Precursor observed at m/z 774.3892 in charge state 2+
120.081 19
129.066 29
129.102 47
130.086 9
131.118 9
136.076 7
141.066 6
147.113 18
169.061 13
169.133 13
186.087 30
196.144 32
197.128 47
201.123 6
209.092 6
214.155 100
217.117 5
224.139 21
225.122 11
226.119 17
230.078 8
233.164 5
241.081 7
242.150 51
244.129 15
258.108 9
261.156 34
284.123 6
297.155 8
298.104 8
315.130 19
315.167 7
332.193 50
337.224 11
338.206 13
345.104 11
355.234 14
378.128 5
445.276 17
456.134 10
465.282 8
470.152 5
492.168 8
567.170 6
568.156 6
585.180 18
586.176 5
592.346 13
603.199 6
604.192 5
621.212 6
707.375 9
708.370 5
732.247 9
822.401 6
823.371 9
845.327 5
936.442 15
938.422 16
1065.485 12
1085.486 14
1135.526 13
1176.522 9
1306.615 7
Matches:
1. QILQENDDFIANK, probability 99%
PTMs: none | Molecular formula: C67H106N18O24 | Precursor mass error: +0.7 ppm | Source protein: Triosephosphate isomerase (AA0117_g3524, A0A177D4S7) | Protein positions: 99-111
Identified fragments:
120.08	imm F
129.10	y1-H2O
130.09	y1-NH3
147.11	y1
186.09	internal-AN
214.16	a2
224.14	b2-H2O
225.12	b2-NH3
230.08	internal-ND
242.15	b2
244.13	y2-NH3
258.11	internal-QE
261.16	y2
315.17	y3-NH3
332.19	y3
337.22	b3-H2O
338.21	b3-NH3
345.10	internal-NDD
355.23	b3
378.13	internal-DDF
445.28	y4
465.28	b4-H2O
592.35	y5
707.38	y6
708.37	b6-H2O
822.40	y7
936.44	y8
938.42	b8-H2O
1065.49	y9
1085.49	b9-H2O
1176.52	y10-NH3
1306.62	y11

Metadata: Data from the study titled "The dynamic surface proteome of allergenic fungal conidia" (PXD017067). Experimental condition: organism: Alternaria alternata; material: resting conidia. The peptides come from proteins digested with trypsin. Tandem mass spectra were obtained on Q Exactive.